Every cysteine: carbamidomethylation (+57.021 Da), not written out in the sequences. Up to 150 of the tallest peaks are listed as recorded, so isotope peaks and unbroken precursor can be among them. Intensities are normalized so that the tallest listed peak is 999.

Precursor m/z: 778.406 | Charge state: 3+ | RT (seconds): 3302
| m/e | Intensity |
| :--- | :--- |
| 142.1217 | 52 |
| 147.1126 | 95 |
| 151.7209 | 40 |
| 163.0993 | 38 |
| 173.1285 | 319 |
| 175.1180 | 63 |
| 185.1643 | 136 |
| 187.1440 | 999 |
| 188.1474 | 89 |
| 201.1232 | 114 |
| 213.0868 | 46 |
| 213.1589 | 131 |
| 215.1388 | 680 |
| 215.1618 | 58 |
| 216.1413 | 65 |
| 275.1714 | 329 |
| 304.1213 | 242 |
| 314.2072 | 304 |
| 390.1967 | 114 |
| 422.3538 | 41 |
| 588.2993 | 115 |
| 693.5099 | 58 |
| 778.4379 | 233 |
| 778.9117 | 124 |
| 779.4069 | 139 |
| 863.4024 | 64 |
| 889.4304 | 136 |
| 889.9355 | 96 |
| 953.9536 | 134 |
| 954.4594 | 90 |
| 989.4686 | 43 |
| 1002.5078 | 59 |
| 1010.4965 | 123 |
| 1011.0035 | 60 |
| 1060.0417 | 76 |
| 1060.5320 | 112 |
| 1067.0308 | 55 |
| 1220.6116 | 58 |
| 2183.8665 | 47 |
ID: TIVLEGDQTRPFITSSPTN[+0.9840]GAK [0.90]
Molecular formula: C101H165N27O36
Theoretical neutral mass: 2332.1911 Da
Share of listed intensity explained: 69%
Bonds covered: 10 of 21
Residues whose order the peaks leave open: T1-I2, G6-R10, P11-I13, T14-S16, P17-T18, G20-A21
Marked peaks: {"147.1126": "y1+", "185.1643": "internal IV-CO", "187.1440": "a2+", "188.1474": "a2+ isotope", "201.1232": "y2-NH3+", "213.1589": "internal IV", "215.1388": "b2+", "216.1413": "b2+ isotope", "275.1714": "y3+", "314.2072": "b3+", "390.1967": "y4+", "588.2993": "y6+", "863.4024": "y9+", "889.4304": "y17++", "889.9355": "y17++ isotope", "953.9536": "y18++", "954.4594": "y18++ isotope", "1010.4965": "y19++", "1011.0035": "y19++ isotope", "1060.0417": "y20++", "1220.6116": "y12+"}

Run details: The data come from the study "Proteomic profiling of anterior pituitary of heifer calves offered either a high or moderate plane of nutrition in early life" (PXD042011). Organism of origin: Bos taurus. Sample details: material: anterior pituitary; time: 21 weeks of age. The protein sample was treated with trypsin for digestion. The fragmentation method was HCD, and the measurements were made on Q Exactive HF.